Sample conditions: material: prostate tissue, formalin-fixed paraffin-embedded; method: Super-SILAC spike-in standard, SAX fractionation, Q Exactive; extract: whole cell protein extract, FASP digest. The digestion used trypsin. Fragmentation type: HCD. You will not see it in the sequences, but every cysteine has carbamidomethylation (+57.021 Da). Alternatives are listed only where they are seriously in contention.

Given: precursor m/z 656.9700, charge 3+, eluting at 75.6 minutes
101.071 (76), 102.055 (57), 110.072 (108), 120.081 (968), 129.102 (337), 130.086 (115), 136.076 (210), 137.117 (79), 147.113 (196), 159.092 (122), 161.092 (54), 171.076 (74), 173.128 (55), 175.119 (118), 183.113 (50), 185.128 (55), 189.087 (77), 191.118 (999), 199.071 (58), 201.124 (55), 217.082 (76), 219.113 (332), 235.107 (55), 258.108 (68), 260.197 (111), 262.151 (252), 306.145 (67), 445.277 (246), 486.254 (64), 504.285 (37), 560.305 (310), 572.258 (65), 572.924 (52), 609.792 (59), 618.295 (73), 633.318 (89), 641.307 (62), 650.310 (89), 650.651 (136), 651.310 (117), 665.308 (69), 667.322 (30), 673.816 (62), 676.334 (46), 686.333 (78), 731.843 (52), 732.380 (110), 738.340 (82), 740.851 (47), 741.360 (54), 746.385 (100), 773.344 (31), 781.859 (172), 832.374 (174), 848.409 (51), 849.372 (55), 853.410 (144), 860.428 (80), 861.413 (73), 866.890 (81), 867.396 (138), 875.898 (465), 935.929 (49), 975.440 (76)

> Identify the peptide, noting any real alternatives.
1. AFSTSEQDKDNWN[Deamidated]GQLK (99%)

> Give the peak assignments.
{"imm(Q)": 101.071, "imm(E)": 102.055, "imm(F)": 120.081, "y1-H2O": 129.102, "y1-NH3": 130.086, "y1": 147.113, "imm(W)": 159.092, "internal ST-CO": 161.092, "internal ST-H2O": 171.076, "internal ST": 189.087, "a2": 191.118, "internal SE-H2O": 199.071, "internal SE": 217.082, "b2": 219.113, "internal FS": 235.107, "internal EQ": 258.108, "y2": 260.197, "b3": 306.145, "y4": 445.277, "y5": 560.305, "y10 2+": 609.792, "y11-NH3 2+": 665.308, "y11 2+": 673.816, "y12 2+": 738.340, "y6": 746.385, "y13-NH3 2+": 773.344, "y13 2+": 781.859, "y14 2+": 832.374, "y7": 860.428, "y15-H2O 2+": 866.890, "y15-H2O 2+ isotope": 867.396, "y15 2+": 875.898}

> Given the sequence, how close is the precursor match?
The m/z calculates to 656.9693, so the error is +1.1 ppm.

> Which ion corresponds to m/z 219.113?
The peak at m/z 219.113 belongs to b2, i.e. the first 2 residues (AF), charge 1+.

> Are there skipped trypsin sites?
The number of missed sites is 1: after K9.